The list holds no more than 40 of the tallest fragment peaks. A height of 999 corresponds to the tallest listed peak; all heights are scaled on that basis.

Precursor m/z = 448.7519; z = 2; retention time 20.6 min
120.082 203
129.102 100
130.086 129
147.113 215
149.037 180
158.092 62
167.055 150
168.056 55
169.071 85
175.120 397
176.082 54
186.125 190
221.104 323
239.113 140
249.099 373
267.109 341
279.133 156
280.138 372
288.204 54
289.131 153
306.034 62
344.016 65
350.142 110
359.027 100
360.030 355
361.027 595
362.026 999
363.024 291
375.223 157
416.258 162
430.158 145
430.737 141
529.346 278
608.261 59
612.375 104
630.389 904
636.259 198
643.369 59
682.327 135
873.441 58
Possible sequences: {"EHTLQLR": "high, 99%"}
Modified residues: none; Molecular formula: C38H65N13O12; Monoisotopic mass: 895.4876 Da; Error: +1.9 ppm; Matched intensity: 35%; Bond coverage: 5 of 6
Ions assigned:
158.092  y1-NH3
175.120  y1
239.113  a2
249.099  b2-H2O
267.109  b2
288.204  y2
350.142  b3-H2O
375.223  y6-H2O^2+
416.258  y3
529.346  y4
612.375  y5-H2O
630.389  y5

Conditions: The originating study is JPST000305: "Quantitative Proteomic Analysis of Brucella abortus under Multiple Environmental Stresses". The origin of the sample is Brucella abortus. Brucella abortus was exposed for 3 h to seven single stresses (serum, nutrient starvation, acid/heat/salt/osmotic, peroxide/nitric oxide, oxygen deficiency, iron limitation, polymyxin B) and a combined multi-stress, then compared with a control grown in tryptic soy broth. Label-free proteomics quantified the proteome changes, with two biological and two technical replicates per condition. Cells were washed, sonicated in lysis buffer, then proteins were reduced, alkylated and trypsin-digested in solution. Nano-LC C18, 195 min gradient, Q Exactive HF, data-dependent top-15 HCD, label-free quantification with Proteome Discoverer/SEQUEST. Conditions of this sample: strain: 104-M; material: cells. Peptides were produced with trypsin as the protease.